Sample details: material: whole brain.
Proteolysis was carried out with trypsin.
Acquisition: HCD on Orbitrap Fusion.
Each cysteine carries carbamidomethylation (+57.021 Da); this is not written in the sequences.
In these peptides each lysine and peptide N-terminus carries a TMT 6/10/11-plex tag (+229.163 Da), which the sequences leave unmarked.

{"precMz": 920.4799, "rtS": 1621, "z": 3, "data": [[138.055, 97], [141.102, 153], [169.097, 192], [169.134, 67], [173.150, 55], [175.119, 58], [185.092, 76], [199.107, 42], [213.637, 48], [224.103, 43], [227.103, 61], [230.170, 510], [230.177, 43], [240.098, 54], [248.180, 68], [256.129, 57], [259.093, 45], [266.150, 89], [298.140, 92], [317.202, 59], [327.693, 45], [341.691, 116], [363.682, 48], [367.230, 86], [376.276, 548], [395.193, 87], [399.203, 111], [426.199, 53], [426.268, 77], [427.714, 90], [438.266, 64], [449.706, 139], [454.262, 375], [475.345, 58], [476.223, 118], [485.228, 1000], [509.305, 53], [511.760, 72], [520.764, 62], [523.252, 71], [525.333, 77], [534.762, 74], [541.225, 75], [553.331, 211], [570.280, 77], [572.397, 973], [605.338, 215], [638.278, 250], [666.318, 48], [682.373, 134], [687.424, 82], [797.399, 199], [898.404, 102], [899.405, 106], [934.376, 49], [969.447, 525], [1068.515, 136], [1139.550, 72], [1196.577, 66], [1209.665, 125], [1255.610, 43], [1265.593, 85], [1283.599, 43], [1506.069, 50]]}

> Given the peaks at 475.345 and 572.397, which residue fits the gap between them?
The gap amounts to 97.052; the matching residue is proline (P) at residue mass 97.053.

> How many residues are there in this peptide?
23 residues in total.

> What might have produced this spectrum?
SHVEDGDVAGSPAVPPAEQDPVK (0.99)

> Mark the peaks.
141.102 (internal PA-CO), 169.097 (internal PA), 185.092 (internal SP), 230.170 (cleaved tag), 256.129 (internal SPA), 266.150 (internal PPA), 298.140 (internal PAE), 317.202 (b1+), 341.691 (b4++), 376.276 (y1+), 395.193 (internal PPAE), 399.203 (b5++), 426.199 (internal PAEQ), 426.268 (a2+), 427.714 (b6++), 454.262 (b2+), 475.345 (y2+), 476.223 (b7-H2O++), 485.228 (b7++), 523.252 (internal PPAEQ), 525.333 (a3+), 534.762 (b8++), 541.225 (internal PAEQD), 553.331 (b3+), 570.280 (b9++), 572.397 (y3+), 605.338 (y9++), 638.278 (internal PPAEQD), 682.373 (b4+), 687.424 (y4+), 797.399 (b5+), 969.447 (b7+), 1068.515 (b8+), 1139.550 (b9+), 1196.577 (b10+), 1209.665 (y9+), 1255.610 (a11+), 1265.593 (b11-H2O+), 1283.599 (b11+)

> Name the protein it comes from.
Ribosome-binding protein 1 (Rrbp1, F1M853), residues 1310 to 1332.

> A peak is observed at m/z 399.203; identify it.
m/z 399.203 is identified as b5++, representing the first 5 residues (SHVED), charge 2+.